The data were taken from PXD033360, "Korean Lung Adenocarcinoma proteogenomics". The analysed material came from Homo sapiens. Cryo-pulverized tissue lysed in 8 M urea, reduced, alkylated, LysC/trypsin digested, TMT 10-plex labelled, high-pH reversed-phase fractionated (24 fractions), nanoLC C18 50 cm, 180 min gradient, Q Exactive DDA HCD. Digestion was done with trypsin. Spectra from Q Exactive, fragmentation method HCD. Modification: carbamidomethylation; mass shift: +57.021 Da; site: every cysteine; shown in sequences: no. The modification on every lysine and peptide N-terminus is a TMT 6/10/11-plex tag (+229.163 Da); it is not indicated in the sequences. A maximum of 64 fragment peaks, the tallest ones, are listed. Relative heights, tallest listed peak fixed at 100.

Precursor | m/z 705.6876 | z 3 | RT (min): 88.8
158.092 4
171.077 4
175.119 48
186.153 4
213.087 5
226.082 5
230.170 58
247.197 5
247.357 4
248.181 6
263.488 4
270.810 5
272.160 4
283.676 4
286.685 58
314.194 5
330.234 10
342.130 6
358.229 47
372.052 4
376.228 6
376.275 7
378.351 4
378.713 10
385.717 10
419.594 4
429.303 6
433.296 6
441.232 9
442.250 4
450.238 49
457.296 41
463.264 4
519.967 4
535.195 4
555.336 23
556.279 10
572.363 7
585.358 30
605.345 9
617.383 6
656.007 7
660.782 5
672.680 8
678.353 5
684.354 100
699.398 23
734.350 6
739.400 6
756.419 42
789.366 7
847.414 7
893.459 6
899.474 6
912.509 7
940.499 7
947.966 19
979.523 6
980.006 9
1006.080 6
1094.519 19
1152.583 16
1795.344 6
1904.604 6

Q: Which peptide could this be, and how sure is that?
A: QVQNGPSPDEM[Oxidation]DIQRR
Estimated confidence: 99%

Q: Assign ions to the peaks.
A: y1 at 175.12, y4 at 572.36, y4++ at 286.69, b1 at 358.23, b2 at 457.30, b3 at 585.36, b4 at 699.40, b5 at 756.42, b7 at 940.50, b9 at 1152.58, y1-NH3 at 158.09, y2-NH3 at 314.19, y3-NH3 at 442.25, y4-NH3 at 555.34, y7-CH4SO at 899.47, b5-NH3 at 739.40, a1 at 330.23, a2 at 429.30, a7 at 912.51, p-CH4SO+++ at 684.35, int(PD) at 213.09, int(PDE) at 342.13, tag ion at 230.17

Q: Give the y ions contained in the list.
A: y1 and y4.